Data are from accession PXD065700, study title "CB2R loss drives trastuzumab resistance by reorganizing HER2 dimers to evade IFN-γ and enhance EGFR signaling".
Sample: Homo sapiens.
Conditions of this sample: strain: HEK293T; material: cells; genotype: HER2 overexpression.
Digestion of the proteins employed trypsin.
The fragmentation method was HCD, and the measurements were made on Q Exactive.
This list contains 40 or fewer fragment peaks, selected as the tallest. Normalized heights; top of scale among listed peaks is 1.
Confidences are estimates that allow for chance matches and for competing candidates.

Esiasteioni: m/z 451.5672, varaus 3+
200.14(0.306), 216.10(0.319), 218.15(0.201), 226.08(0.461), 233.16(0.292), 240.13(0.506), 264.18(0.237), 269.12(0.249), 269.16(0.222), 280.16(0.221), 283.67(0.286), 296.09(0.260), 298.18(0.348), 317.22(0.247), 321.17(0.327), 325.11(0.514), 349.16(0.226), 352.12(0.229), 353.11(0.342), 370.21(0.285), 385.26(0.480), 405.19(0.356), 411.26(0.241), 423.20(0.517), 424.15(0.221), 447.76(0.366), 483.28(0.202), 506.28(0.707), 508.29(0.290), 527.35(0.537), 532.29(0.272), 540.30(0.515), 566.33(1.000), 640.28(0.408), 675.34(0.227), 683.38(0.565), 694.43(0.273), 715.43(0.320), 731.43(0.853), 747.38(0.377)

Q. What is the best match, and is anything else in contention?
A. {"ENSGAAEKPVTIH": "99%"}

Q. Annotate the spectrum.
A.
216.10,a2
226.08,b2-H2O
269.16,y2
280.16,int PVT-H2O
283.67,y5(2+)
298.18,int PVT
370.21,y3
447.76,y8(2+)
483.28,y9(2+)
566.33,y5
694.43,y6

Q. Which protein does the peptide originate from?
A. Insulin-like growth factor 2 mRNA-binding protein 2 (IGF2BP2, Q9Y6M1), residues 233 to 245.

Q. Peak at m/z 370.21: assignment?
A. The peak at m/z 370.21 is the ion y3, which here means the last 3 residues (TIH), charge 1+.